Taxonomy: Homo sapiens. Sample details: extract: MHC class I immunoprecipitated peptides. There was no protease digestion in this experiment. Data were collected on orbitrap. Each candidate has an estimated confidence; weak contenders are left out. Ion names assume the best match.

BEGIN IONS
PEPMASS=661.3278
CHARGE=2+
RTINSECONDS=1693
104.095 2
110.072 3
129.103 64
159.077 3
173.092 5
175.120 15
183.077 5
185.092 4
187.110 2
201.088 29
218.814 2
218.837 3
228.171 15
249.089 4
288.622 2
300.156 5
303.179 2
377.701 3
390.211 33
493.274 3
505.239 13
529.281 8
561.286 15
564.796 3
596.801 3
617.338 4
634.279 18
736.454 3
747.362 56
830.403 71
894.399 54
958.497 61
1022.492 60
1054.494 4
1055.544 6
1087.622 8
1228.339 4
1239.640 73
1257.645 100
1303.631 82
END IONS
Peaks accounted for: y1 +R (175.120) | y2 +Q (303.179) | y3 +S (390.211) | y4 +D (505.239) | y5 +E (634.279) | y6 +L (747.362) | y7 +M(+15.99) (894.399) | y8 +K (1022.492) | y9^2 +V (561.286) | y10^2 +A (596.801) | b2 +EA (201.088) | b3 +V (300.156) | y7-CH4SO (830.403) | y8-CH4SO (958.497) | b2-H2O (183.077) | a2 (173.092)
Peptide candidates:
1. EAVKM(+15.99)LEDSQR (high, 99%)
PTMs: oxidation on M5; Mass error: +5.1 ppm; Share of listed intensity explained: 53%; Backbone bonds with an ion: 10 of 10; Neutral mass: 1320.641 Da; Residues whose order the peaks leave open: none